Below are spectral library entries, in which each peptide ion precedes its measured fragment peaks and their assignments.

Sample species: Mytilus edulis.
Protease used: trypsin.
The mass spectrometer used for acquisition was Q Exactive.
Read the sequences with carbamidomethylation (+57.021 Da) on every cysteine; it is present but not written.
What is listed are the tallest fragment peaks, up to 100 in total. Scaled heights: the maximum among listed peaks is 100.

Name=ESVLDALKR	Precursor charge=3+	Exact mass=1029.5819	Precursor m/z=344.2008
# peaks
[72.081, 88] imm(V)
[84.045, 37] imm(E-H2O)
[84.081, 6] imm(K-NH3)
[86.097, 100] imm(L/I)
[87.055, 2]
[88.039, 3] imm(D)
[98.060, 4]
[102.055, 11] a1
[114.091, 3]
[124.075, 1]
[126.055, 29]
[129.102, 12]
[141.102, 4]
[153.065, 2]
[154.049, 6]
[157.133, 7]
[159.076, 10] int DA-CO
[159.112, 43] int SV-CO
[171.076, 20]
[175.118, 30] y1
[181.060, 3]
[183.113, 6]
[185.164, 19] int VL-CO
[187.071, 4] int DA
[187.107, 8] int SV
[189.087, 3] a2
[199.071, 9] b2-H2O
[201.123, 11] int LD-CO
[208.651, 5] y3++
[213.159, 4] int VL
[229.117, 16] int LD
[244.170, 26] y4++
[249.162, 2]
[252.133, 5]
[270.143, 2]
[286.187, 5] y2-NH3
[292.679, 3] y5-H2O++
[293.171, 5] y5-NH3++
[300.155, 7] int LDA
[301.684, 39] y5++
[303.213, 23] y2
[328.186, 2] int VLD
[349.220, 6] y6-H2O++
[358.225, 60] y6++
[399.270, 2] y3-NH3
[407.759, 6] y7++
[416.296, 27] y3
[470.305, 3] y4-NH3
[487.333, 58] y4
[584.346, 3] y5-H2O
[585.332, 5] y5-NH3
[602.360, 86] y5
[612.343, 3]
[715.443, 27] y6
//
Estimated probability: 99%

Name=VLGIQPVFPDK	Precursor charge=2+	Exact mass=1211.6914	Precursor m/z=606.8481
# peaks
[84.045, 11] imm(Q-NH3)
[84.081, 19] imm(K-NH3)
[86.097, 100] imm(L/I)
[87.055, 3]
[92.112, 2]
[101.071, 7] imm(Q)
[102.055, 8]
[110.071, 18]
[120.080, 37] imm(F)
[127.086, 8]
[129.102, 26] y1-H2O
[130.086, 8] y1-NH3
[136.075, 19]
[143.117, 12]
[147.112, 17] y1
[155.080, 3]
[157.133, 2]
[158.092, 2]
[159.077, 2]
[159.091, 7]
[169.133, 6]
[171.112, 9]
[171.148, 11]
[173.128, 2]
[175.088, 3]
[175.118, 8]
[185.091, 2]
[185.128, 3]
[185.164, 28] a2
[187.071, 2]
[187.107, 2]
[187.143, 2]
[197.127, 8]
[199.143, 3]
[199.179, 6]
[201.123, 9]
[204.133, 9]
[212.139, 2]
[213.087, 2]
[213.159, 18] b2
[215.138, 15]
[225.042, 3]
[226.118, 2]
[227.174, 2]
[239.094, 3]
[243.133, 12]
[244.133, 2] y2-H2O
[244.165, 2]
[249.122, 9]
[254.147, 2]
[260.197, 2]
[262.138, 3] y2
[266.149, 3]
[270.180, 14] b3
[272.160, 2]
[277.117, 13]
[280.165, 2]
[284.195, 2] int LGI
[286.184, 2]
[288.202, 2]
[294.179, 2]
[299.171, 6] int GIQ
[314.169, 8]
[319.160, 2]
[325.185, 3] int QPV
[341.183, 2] y3-H2O
[344.195, 3] int PVF
[355.268, 5]
[357.174, 2]
[359.192, 22] y3
[360.153, 2] int FPD
[366.177, 8]
[390.197, 2]
[406.715, 3] y7-H2O++
[465.240, 3]
[477.281, 5]
[479.261, 2]
[506.261, 17] y4
[527.280, 16]
[545.289, 3]
[551.328, 46]
[552.339, 12]
[618.292, 2]
[647.346, 7]
[702.378, 24] y6
[715.394, 7]
[721.427, 6]
[722.417, 2]
[799.494, 2]
[812.428, 3] y7-H2O
[813.416, 9] y7-NH3
[822.474, 9]
[830.431, 3] y7
[856.525, 7]
[863.374, 2]
[935.560, 3]
[1000.533, 13] y9
[1009.457, 2]
[1010.479, 3]
[1014.528, 3]
//
Estimated probability: 90%

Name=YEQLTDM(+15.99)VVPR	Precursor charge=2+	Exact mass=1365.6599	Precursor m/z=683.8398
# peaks
[101.071, 30] imm(Q)
[101.107, 3]
[102.055, 13] imm(E)
[110.071, 25]
[115.087, 4]
[120.080, 30]
[129.066, 8]
[129.102, 79]
[130.065, 9]
[130.086, 15]
[133.043, 5]
[136.076, 100] imm(Y)
[141.102, 10]
[147.113, 31]
[159.112, 9]
[167.081, 4]
[169.097, 3]
[175.118, 20] y1
[183.112, 4]
[185.092, 4]
[185.164, 3]
[187.107, 4]
[187.144, 3]
[197.128, 5]
[199.107, 4]
[200.139, 11]
[201.123, 11]
[210.087, 3]
[213.086, 19]
[215.138, 15]
[218.150, 25]
[226.118, 11]
[227.102, 5]
[228.098, 9]
[228.134, 5]
[240.098, 5]
[242.150, 4]
[243.133, 30]
[244.092, 5]
[244.131, 5]
[247.106, 3]
[255.144, 10] y2-NH3
[258.107, 4]
[265.117, 29] a2
[267.148, 9]
[272.171, 55] y2
[283.140, 3]
[284.124, 9]
[293.113, 17] b2
[294.181, 22]
[297.155, 3]
[315.165, 5]
[325.185, 3]
[327.168, 3]
[328.112, 4]
[345.177, 4]
[355.069, 3]
[359.027, 14]
[371.238, 12] y3
[376.151, 5]
[390.203, 16]
[412.218, 8]
[421.171, 23] b3
[430.229, 22]
[441.250, 27]
[461.233, 3]
[470.309, 5] y4
[496.776, 3]
[503.256, 4]
[528.777, 9] y9-H2O++
[553.350, 17]
[554.345, 3]
[570.289, 5]
[584.247, 3]
[617.345, 16] y5
[635.342, 23]
[642.305, 14]
[668.383, 16]
[732.365, 14] y6
[769.417, 26] y7-CH4SO
[771.319, 4]
[782.370, 10]
[831.456, 4]
[833.419, 31] y7
[871.455, 5]
[882.507, 25] y8-CH4SO
[883.498, 12]
[925.536, 9]
[935.462, 3]
[942.499, 4]
[946.497, 14] y8
[959.505, 4]
[993.528, 9]
[1010.566, 20] y9-CH4SO
[1023.508, 5]
[1031.479, 5]
[1034.490, 3]
[1057.520, 4] y9-NH3
[1070.971, 3]
[1074.562, 8] y9
//
Estimated probability: 99%